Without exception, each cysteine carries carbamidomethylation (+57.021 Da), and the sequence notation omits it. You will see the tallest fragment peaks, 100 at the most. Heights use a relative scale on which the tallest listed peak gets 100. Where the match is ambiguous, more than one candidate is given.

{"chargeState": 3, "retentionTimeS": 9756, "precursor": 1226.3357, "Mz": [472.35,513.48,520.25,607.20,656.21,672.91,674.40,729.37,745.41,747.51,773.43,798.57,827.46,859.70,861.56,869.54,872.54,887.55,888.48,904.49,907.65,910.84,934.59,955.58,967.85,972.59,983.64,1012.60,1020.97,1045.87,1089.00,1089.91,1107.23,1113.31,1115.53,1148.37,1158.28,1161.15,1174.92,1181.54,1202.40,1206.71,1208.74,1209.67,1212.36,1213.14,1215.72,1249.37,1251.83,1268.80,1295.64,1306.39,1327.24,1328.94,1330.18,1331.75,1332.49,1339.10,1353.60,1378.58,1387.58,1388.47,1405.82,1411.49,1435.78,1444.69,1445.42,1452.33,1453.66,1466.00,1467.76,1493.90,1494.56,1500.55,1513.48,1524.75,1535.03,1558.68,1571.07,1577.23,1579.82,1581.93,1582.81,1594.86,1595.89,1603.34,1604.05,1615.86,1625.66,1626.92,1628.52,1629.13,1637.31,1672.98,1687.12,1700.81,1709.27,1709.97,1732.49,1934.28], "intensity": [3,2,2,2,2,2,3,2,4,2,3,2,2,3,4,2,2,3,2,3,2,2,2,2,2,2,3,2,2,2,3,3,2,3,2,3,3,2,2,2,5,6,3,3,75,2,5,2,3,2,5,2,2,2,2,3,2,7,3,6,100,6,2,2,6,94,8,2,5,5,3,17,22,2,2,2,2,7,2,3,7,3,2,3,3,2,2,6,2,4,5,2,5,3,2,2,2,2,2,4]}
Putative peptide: (carb)-YAGLDKVNPSSVILSGVLLLEHLGWNEAADLVIK (70%); or YAGLDK(carb)VNPSSVILSGVLLLEHLGWNEAADLVIK (20%)
The peaks do not settle the modification site.
Species: Bacillus subtilis
Measured neutral mass: 3675.985 Da
Identified fragments (top candidate): y4 = 472.35; b6-17 = 674.40; b7-17 = 773.43; b8 = 904.49; y17^2 = 967.85; y22^2 = 1202.40; y11 = 1215.72; y24^2 = 1295.64; y12 = 1328.94; y25^2 = 1339.10; b25^2 = 1353.60; y26^2 = 1387.58; y27^2 = 1444.69; y28^2 = 1493.90; y14 = 1594.86; y14 iso1 = 1595.89; b16-18 = 1626.92; y17 = 1934.28

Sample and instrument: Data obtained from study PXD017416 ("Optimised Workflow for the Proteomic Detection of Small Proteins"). The sample was obtained from Bacillus subtilis subsp. subtilis str. 168. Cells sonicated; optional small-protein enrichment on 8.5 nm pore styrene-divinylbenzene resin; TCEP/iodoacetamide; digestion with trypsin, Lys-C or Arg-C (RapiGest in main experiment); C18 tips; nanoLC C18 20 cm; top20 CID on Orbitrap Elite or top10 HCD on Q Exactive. Conditions of this sample: strain: 168 trp+; material: cells; extract: Lys-C digest; method: LTQ Orbitrap Elite, CID. Proteins were subjected to digestion with trypsin. Ion dissociation was performed by CID. The fragment scans are low resolution (about ±0.5 m/z).